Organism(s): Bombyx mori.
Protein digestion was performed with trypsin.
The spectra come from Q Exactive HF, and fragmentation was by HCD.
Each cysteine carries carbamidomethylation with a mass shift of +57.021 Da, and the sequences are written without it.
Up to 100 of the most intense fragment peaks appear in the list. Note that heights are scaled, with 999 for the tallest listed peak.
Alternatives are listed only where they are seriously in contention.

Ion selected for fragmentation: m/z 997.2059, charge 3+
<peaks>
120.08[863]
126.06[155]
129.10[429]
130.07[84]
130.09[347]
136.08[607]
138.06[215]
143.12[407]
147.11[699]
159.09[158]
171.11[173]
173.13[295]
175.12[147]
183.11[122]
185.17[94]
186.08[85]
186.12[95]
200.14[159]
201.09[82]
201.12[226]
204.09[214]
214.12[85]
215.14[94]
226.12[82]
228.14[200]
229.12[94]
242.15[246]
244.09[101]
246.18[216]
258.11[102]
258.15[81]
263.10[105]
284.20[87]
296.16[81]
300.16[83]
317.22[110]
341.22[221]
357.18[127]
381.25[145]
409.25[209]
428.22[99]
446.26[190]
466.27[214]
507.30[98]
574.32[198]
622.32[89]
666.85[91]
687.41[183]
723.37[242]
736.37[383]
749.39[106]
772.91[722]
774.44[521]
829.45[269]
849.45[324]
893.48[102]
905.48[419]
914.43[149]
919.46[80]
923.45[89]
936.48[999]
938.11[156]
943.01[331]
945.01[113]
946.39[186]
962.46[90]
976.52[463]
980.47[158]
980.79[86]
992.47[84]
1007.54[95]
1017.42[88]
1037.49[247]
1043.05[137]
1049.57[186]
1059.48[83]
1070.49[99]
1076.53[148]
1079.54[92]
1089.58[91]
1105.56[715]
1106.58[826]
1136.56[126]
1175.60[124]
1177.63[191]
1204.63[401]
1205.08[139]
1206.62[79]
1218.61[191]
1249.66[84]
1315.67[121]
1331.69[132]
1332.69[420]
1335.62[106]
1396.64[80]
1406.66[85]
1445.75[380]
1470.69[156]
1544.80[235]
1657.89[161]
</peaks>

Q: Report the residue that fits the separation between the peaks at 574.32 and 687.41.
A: That is a gap of 113.09, so it matches leucine or isoleucine (L/I) (residue mass 113.08).

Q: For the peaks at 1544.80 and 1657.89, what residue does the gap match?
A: The gap equals 113.09 and corresponds to leucine or isoleucine (L/I), which has a residue mass of 113.08.

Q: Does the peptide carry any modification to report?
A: The answer is yes: cyclisation to pyroglutamate on the N-terminus.

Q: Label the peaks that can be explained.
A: y1 = 147.11; y2 = 246.18; y3 = 317.22; y4 = 446.26; y5 = 574.32; y6 = 687.41; y7 = 774.44; y8 = 905.48; y9 = 976.52; y10 = 1105.56; y11 = 1204.63; y12 = 1332.69; y12++ = 666.85; b3 = 296.16; b4 = 409.25; b5 = 466.27; b8 = 749.39; b12 = 1218.61; b13 = 1331.69; b14 = 1445.75; b14++ = 723.37; b15 = 1544.80; b15++ = 772.91; b16 = 1657.89; b16++ = 829.45; b17++ = 893.48; b18++ = 943.01; b19++ = 1007.54; b20++ = 1043.05; y1-H2O = 129.10; y1-NH3 = 130.09; y12-NH3 = 1315.67; a4 = 381.25; internal SL-CO = 173.13; internal SL-H2O = 183.11; internal NV-CO = 186.12; internal AK = 200.14; internal EA = 201.09; internal SL = 201.12; internal NV = 214.12; internal LN = 228.14; internal VE = 229.12; internal IQ = 242.15; internal QE = 258.11; internal VEA = 300.16; internal ELN = 357.18; internal QVEA = 428.22

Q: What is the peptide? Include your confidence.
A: [Gln->pyro-Glu]-QALLGPDAKPDELNVIQVEAMSLQEAVK (99%)
Probable co-eluting peptide: GILGYTEDQVVSSDFIGDSHSSIFDAAAGISLNDNFVK (4+), giving b2 = 171.11; b3 = 284.20; b4 = 341.22; y4 = 507.30; y5 = 622.32; y6 = 736.37; y7 = 849.45; y8 = 936.48; y9 = 1049.57; b10 = 1076.53; b11 = 1175.60; y11 = 1177.63